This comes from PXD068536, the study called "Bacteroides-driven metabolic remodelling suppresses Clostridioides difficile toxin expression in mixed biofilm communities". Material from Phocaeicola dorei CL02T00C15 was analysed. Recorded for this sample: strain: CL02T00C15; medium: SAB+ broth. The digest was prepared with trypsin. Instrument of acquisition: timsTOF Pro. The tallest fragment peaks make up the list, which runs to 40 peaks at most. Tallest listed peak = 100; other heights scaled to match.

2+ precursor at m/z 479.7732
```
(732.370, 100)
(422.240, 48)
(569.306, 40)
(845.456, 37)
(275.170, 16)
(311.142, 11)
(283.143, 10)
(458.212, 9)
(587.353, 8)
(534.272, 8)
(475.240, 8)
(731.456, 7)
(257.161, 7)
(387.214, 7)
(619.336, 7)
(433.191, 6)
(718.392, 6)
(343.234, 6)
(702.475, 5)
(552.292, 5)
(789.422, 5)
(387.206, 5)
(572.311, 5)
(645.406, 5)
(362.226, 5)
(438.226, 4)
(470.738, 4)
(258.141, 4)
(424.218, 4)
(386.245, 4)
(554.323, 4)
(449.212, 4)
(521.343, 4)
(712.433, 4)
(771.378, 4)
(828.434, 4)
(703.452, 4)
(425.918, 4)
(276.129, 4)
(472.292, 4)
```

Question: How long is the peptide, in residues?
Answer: 7 residues long.

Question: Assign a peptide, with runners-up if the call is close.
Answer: LLYFFQK (99%)

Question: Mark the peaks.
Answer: {"y2-H2O": 257.161, "y2-NH3": 258.141, "y2": 275.170, "y3": 422.240, "y4": 569.306, "y5": 732.370, "y6-NH3": 828.434, "y6": 845.456}

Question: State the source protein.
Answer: SusD/RagB family nutrient-binding outer membrane lipoprotein (CE91St7_06630, A0A0K2HFU7), residues 291 to 297; number of other genes with the same peptide: 1.

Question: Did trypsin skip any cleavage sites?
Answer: None present.

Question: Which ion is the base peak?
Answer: The ion observed at m/z 732.370 is y5. It represents the last 5 residues (YFFQK), charge 1+.

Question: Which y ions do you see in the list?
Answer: y2, y3, y4, y5 and y6.